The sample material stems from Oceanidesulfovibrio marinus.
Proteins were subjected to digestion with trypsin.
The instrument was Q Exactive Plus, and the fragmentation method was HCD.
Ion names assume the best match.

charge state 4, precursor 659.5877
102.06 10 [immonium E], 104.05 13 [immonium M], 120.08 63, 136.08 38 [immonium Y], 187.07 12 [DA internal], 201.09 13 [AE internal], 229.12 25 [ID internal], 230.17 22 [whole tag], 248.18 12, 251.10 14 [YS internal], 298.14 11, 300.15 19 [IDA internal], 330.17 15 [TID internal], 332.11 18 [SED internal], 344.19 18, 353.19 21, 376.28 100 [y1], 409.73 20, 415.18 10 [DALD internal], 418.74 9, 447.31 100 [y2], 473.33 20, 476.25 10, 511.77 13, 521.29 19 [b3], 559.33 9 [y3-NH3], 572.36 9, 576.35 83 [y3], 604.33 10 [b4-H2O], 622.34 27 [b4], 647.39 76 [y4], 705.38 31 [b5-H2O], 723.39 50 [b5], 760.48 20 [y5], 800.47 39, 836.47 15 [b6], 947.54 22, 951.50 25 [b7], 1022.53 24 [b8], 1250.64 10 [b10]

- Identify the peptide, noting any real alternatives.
  [TMT6plex]-AGYTTIDALDYSEDMLAEAK[TMT6plex]
Match probability: 99%

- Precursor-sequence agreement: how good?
  Computed m/z 659.5858, giving +2.9 ppm error.

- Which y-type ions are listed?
  y1, y2, y3, y4 and y5.